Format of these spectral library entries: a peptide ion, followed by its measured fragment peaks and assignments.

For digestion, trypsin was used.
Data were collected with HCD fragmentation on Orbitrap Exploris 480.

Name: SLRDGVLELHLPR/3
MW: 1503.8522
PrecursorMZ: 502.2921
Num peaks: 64
102.056 109 imm. E
110.072 264 imm. H
129.103 92
130.087 33
136.077 30
143.119 999
147.114 47
171.114 189
173.130 61 a2+
175.120 75 y1+
203.086 36
204.136 48
211.183 36
223.150 31
226.119 30
228.136 130
251.152 78 LH internal
261.157 113
261.662 399 y4++
272.173 208 y2+
283.170 51
300.678 113
313.227 42
318.204 140 y5++
357.223 57 b3+
358.176 38
373.723 33 y6-H2O++
375.196 95
382.727 27 y6++
383.160 37
385.258 319 y3+
414.210 45
421.746 44
435.739 41 b8++
439.268 32 y7++
462.233 300
485.248 30
496.293 86 precursor-H2O+++
522.317 549 y4+
529.277 37 b5+
560.815 67 b10++
561.304 213
600.347 73 a6+
628.344 362 b6+
635.399 175 y5+
644.371 44 y11-NH3++
663.298 47
664.310 48
713.437 53 a7+
719.846 30
741.430 220 b7+
742.422 78
746.441 32 y6-H2O+
748.361 126
764.445 144 y6+
832.382 44
833.409 149
842.472 72 a8+
866.392 42
870.473 499 b8+
877.527 30 y7+
955.573 44
956.577 44
983.557 259 b9+
Posterior probability: 99%

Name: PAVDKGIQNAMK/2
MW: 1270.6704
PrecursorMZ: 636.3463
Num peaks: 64
101.071 149 imm. Q
104.053 155 imm. M
110.072 109
120.081 202
129.103 590 y1-H2O+
130.087 217 y1-NH3+
141.103 406 a2+
143.119 999 AV-CO internal
147.114 385 y1+
159.077 219
169.098 925 b2+
171.114 213 AV internal
175.120 143
187.145 925
204.135 130
215.141 149
228.135 172
255.146 88
261.157 179
268.167 289 b3+
272.173 448
278.155 208 y2+
349.192 99 y3+
375.201 125
383.194 375 b4+
386.216 258
462.234 265
483.771 90
487.265 593
497.771 167 b10++
502.766 133 y9++
511.289 166 b5+
547.331 99
552.300 364 y10++
561.304 162
568.313 94 b6+
579.252 91
587.820 384 y11++
591.297 160 y5+
598.215 114
627.347 124
627.833 159 precursor-NH3++
634.342 118
691.356 575
697.439 145
704.381 94 y6+
761.402 733 y7+
783.325 179
784.477 201
786.455 202
809.468 98
839.870 146
859.866 88
868.383 348
889.507 437
912.537 87
924.923 112
936.329 117
953.437 448
994.544 144 b10+
1004.524 696 y9+
1103.592 378 y10+
1125.582 112 b11+
1174.635 177 y11+
Posterior probability: 99%

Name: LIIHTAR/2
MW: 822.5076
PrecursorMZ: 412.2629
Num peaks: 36
110.072 77 imm. H
129.103 26
147.113 10
166.062 38
175.120 73 y1+
199.157 11
199.182 624 a2+
223.157 16 IH-CO internal
227.177 305 b2+
233.630 65 y4-H2O++
239.115 23 HT internal
242.604 13
242.636 407 y4++
246.158 35 y2+
251.152 83 IH internal
290.174 77 y5-H2O++
299.178 325 y5++
299.222 13
303.182 13
329.198 12 y3-H2O+
330.180 14 y3-NH3+
347.206 265 y3+
352.201 19 IHT internal
355.721 125 y6++
364.233 11 IIH internal
403.259 14 precursor-H2O++
449.326 14
466.256 35 y4-H2O+
467.243 47 y4-NH3+
484.265 641 y4+
553.329 11
562.310 12
579.337 31 y5-H2O+
580.321 36 y5-NH3+
597.349 999 y5+
710.436 111 y6+
Posterior probability: 99%

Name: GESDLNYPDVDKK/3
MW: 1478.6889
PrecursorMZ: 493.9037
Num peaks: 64
102.055 136 imm. E
120.081 122
129.102 319 y1-H2O+
131.081 103
131.118 94
133.061 113
136.076 438 imm. Y
141.066 325
147.113 173 y1+
155.082 99
159.076 578 a2+
171.149 539
175.119 151
183.056 112
187.071 371 b2+
199.144 256
201.124 120
203.067 88
215.139 115
221.130 86
228.135 107
229.119 144
231.113 250
233.097 181
233.150 229
233.167 139
234.109 183
244.165 293
246.145 523
249.123 199
261.091 999
261.161 132
275.209 146 y2+
344.198 336
347.194 119
351.197 126 y6++
374.175 150
414.273 206
427.180 131 PDVD internal
429.194 245
475.279 342
476.266 203
477.250 190
484.757 253
546.290 95 y9++
555.266 89
573.253 113
575.306 133
604.335 112 y5+
642.347 172
647.326 132 y11++
659.373 166
675.343 86
701.383 744 y6+
749.345 189
759.414 113
760.405 98
770.401 87
788.417 360
828.450 116
857.376 152
864.447 257 y7+
889.459 166
978.485 130 y8+
Posterior probability: 99%

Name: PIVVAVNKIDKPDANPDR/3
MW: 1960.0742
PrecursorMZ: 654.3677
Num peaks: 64
104.054 68
129.103 259
136.077 98
147.114 77
175.120 166 y1+
183.150 981 a2+
186.126 74
199.182 394
211.145 704 b2+
227.176 178
228.137 70
234.148 102
260.108 108
270.183 102 VVA internal
310.214 405 b3+
331.147 88
341.222 86
387.202 67 y3+
392.686 78 y7++
409.284 78 b4+
480.323 81 b5+
572.281 277 y5+
584.328 95
617.300 150
634.840 82 y11++
645.341 73
648.992 74
691.859 164 y12++
703.340 77
712.817 140
741.389 185 y13++
752.337 142
753.346 149
762.351 317
765.353 121
776.912 532 y14++
784.362 581 y7+
804.854 119
808.882 71
811.879 166
816.424 98
826.446 729 y15++
837.460 129
839.508 73
850.899 96
859.904 526
861.433 101
865.418 204
867.475 120 y16-NH3++
868.906 935
869.395 154
875.982 999 y16++
878.441 147
900.368 79
912.453 224 y8+
913.469 81
916.443 252
925.450 540
932.524 188 y17++
933.025 237 y17++ M+1
950.548 69
1027.485 241 y9+
1048.548 126
1140.573 213 y10+
Posterior probability: 99%